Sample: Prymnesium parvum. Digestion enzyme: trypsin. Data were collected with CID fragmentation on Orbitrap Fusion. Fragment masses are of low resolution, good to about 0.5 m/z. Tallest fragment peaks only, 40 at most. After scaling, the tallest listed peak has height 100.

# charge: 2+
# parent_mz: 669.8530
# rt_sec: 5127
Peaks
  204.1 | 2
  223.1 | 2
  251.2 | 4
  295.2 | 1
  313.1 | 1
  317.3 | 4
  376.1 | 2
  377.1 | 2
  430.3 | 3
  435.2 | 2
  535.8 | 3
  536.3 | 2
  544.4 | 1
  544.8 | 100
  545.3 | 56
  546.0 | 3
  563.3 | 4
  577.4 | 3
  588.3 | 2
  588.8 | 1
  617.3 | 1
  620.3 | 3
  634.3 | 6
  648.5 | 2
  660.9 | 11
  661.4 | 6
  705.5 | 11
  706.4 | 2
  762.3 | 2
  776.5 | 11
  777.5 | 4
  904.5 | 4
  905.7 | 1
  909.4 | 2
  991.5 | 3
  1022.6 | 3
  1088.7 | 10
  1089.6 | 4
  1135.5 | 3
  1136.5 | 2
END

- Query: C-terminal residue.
  Lysine (K).

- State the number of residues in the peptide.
  Residues: 13.

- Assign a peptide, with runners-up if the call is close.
  * YSPSQAGAFILGK - 99%

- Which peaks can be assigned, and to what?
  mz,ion
204.1,y_2
223.1,a_2
251.2,b_2
317.3,y_3
430.3,y_4
435.2,b_4
535.8,y_11-H2O^2
544.8,y_11^2
563.3,b_5
577.4,y_5
588.3,y_12^2
617.3,b_6-NH3
634.3,b_6
660.9,precursor-H2O^2
705.5,y_7
706.4,y_7 13C
776.5,y_8
777.5,y_8 13C
904.5,y_9
905.7,y_9 13C
909.4,b_9
991.5,y_10
1022.6,b_10
1088.7,y_11
1089.6,y_11 13C
1135.5,b_11
1136.5,b_11 13C

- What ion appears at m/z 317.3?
  m/z 317.3 is identified as y_3, representing the last 3 residues (LGK), charge 1+.

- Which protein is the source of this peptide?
  Uncharacterized protein (AB1Y20_008912, A0AB34K312), residues 148 to 160.

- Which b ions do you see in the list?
  b2, b4, b5, b6, b9, b10 and b11.

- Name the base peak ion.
  m/z 544.8, ion y_11^2, the last 11 residues (PSQAGAFILGK), charge 2+.